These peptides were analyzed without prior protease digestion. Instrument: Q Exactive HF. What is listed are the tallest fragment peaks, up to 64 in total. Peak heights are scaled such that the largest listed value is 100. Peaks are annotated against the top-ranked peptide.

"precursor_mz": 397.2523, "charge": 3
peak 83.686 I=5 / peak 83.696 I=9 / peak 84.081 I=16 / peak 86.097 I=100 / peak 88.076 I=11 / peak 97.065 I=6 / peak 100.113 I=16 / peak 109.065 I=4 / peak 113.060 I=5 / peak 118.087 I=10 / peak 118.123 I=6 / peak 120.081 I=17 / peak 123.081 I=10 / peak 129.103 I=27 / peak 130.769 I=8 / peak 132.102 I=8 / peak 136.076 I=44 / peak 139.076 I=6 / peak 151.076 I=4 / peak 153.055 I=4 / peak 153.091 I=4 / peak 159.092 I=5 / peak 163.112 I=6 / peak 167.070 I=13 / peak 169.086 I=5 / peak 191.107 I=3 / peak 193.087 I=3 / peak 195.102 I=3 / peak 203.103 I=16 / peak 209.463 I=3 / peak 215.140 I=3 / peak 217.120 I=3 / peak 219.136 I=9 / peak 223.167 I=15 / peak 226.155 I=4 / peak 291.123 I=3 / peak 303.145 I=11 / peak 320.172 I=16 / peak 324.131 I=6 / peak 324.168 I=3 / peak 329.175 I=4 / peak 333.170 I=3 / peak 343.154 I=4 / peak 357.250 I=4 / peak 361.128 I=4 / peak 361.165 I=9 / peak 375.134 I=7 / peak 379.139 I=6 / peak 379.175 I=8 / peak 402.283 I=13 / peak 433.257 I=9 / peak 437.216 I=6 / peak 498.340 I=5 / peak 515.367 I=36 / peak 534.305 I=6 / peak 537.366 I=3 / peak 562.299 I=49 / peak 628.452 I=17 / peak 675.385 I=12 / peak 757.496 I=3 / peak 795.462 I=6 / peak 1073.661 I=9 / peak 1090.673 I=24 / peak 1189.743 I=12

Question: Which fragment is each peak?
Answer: 118.09: y1 +V | 402.28: y3 +RK | 515.37: y4 +L | 628.45: y5 +L | 757.50: y6 +E | 320.17: b2 +YR | 433.26: b3 +I | 562.30: b4 +E | 675.39: b5 +L | 498.34: y4-17 | 303.15: b2-17 | 534.31: a4 | 1189.74: precursor | 84.08: immonium K-17 | 86.10: immonium L/I | 136.08: immonium Y

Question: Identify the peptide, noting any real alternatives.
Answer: YRIELLRKV, firm, 99%

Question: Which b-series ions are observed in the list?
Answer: b2, b3, b4 and b5.

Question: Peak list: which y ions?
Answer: y1, y3, y4, y5 and y6.